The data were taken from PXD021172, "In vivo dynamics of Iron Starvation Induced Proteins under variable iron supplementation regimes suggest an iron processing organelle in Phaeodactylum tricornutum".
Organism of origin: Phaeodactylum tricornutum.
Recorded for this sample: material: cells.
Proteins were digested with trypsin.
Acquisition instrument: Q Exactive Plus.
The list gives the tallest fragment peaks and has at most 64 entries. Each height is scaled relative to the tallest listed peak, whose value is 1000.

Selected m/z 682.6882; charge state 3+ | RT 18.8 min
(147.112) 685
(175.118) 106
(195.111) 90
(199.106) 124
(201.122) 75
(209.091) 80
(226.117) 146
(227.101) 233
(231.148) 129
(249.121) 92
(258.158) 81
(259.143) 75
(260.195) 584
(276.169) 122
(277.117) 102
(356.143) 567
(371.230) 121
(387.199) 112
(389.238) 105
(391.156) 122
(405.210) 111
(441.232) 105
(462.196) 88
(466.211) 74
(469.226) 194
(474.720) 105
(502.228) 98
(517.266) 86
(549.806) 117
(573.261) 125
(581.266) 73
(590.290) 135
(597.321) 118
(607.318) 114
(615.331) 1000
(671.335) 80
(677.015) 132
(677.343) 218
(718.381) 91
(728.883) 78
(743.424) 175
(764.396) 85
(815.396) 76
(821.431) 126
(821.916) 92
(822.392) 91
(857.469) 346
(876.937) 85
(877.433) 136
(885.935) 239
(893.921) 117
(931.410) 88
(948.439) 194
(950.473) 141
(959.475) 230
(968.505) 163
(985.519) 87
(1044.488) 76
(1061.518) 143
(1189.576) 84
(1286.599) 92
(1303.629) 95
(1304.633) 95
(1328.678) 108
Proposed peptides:
#1 KFENAKDDLQNKPEEIK	99%
Modifications: none
Molecular formula: C89H144N24O31
Share of listed intensity explained: 87%
Protein match: Elongation factor Ts, chloroplastic (tsf, Q9TK50)
Position in protein: 127-143
Species: Phaeodactylum tricornutum
Measured neutral mass: 2045.043 Da
Order not shown by the fragments: P13-E14
Peak identities: 147.11 (y(1)), 260.20 (y(2)), 389.24 (y(3)), 615.33 (y(5)), 743.42 (y(6)), 857.47 (y(7)), 985.52 (y(8)), 549.81 (y(9)++), 607.32 (y(10)++), 1328.68 (y(11)), 728.88 (y(12)++), 764.40 (y(13)++), 821.43 (y(14)++), 885.94 (y(15)++), 959.48 (y(16)++), 276.17 (b(2)), 405.21 (b(3)), 590.29 (b(5)), 718.38 (b(6)), 948.44 (b(8)), 474.72 (b(8)++), 1061.52 (b(9)), 1189.58 (b(10)), 1303.63 (b(11)), 893.92 (b(15)++), 950.47 (b(16)++), 371.23 (y(3)-H2O), 597.32 (y(5)-H2O), 968.51 (y(8)-NH3), 876.94 (y(15)-H2O++), 877.43 (y(15)-NH3++), 258.16 (b(2)-H2O), 259.14 (b(2)-NH3), 387.20 (b(3)-H2O), 502.23 (b(4)-NH3), 573.26 (b(5)-NH3), 815.40 (b(7)-H2O), 931.41 (b(8)-NH3), 466.21 (b(8)-NH3++), 1044.49 (b(9)-NH3), 1286.60 (b(11)-NH3), 677.02 (p-NH3+++), 199.11 (internal PE-CO), 209.09 (internal PE-H2O), 227.10 (internal PE), 249.12 (internal FE-CO), 277.12 (internal FE), 356.14 (internal PEE), 391.16 (internal FEN), 462.20 (internal FENA), 469.23 (internal PEEI), 1304.63 (b(11) iso1)